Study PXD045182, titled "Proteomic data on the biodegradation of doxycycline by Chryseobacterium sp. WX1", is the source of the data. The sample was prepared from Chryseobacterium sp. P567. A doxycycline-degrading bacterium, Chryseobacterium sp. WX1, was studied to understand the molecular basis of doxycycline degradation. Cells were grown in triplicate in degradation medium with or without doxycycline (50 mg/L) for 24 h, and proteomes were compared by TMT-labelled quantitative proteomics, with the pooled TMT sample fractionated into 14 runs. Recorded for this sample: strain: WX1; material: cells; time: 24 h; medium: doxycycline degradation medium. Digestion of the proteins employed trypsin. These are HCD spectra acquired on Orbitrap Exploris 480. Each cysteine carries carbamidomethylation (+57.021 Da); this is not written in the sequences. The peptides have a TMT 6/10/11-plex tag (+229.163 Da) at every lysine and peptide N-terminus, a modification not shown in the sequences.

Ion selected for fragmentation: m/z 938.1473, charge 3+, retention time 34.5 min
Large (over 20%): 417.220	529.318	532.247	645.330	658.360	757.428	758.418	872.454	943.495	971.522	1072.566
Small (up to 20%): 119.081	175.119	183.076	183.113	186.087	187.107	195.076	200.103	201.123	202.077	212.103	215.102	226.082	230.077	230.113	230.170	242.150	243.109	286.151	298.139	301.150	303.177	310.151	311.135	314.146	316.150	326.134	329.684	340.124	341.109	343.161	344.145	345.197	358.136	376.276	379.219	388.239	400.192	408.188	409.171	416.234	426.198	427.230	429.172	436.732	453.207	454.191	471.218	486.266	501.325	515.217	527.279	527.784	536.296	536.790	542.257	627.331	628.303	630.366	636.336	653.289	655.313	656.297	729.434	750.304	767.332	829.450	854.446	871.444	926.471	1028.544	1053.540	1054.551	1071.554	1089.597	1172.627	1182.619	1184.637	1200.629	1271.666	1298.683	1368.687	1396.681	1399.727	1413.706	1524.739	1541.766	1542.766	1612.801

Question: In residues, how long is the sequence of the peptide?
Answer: 23 amino acid residues.

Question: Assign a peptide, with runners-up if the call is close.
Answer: DAIEVDVTQAQN[+0.9840]NLQNAIIDNQR, probability 90% or DAIEVDVTQAQNN[+0.9840]LQNAIIDNQR, probability 5%
These differ only in where the modification sits.

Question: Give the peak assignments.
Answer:
mz,ion
175.119,y_1
303.177,y_2
417.220,y_3
532.247,y_4
645.330,y_5
758.418,y_6
829.450,y_7
943.495,y_8
1071.554,y_9
1184.637,y_10
1298.683,y_11
1413.706,y_12
1541.766,y_13
1612.801,y_14
345.197,b_1
416.234,b_2
529.318,b_3
658.360,b_4
757.428,b_5
872.454,b_6
971.522,b_7
1072.566,b_8
1200.629,b_9
1271.666,b_10
1399.727,b_11
286.151,y_2-NH3
400.192,y_3-NH3
515.217,y_4-NH3
628.303,y_5-NH3
926.471,y_8-NH3
1053.540,y_9-H2O
527.279,y_9-H2O^2+
1396.681,y_12-NH3
1524.739,y_13-NH3
854.446,b_6-H2O
1054.551,b_8-H2O
1182.619,b_9-H2O
388.239,a_2
501.325,a_3
630.366,a_4
729.434,a_5
1172.627,a_9
183.113,int. VT-H2O
186.087,int. NA
187.107,int. VD-CO
200.103,int. QA
201.123,int. VT
212.103,int. TQ-H2O
215.102,int. VD
230.077,int. N[+0.9840]N
230.113,int. TQ
242.150,int. LQ
243.109,int. QN
298.139,int. DVT-H2O
301.150,int. TQA
314.146,int. QNA
316.150,int. DVT
326.134,int. EVD-H2O
343.161,int. N[+0.9840]NL
344.145,int. EVD
358.136,int. QN[+0.9840]N
427.230,int. LQNA
429.172,int. AQN[+0.9840]N
471.218,int. QN[+0.9840]NL
230.170,whole tag
1542.766,y_13 M+1

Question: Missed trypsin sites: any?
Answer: It has none.

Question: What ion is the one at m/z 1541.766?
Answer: m/z 1541.766, ion y_13, the last 13 residues (QNNLQNAIIDNQR), charge 1+.

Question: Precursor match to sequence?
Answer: Calculated m/z: 938.1473; error: 0.0 ppm.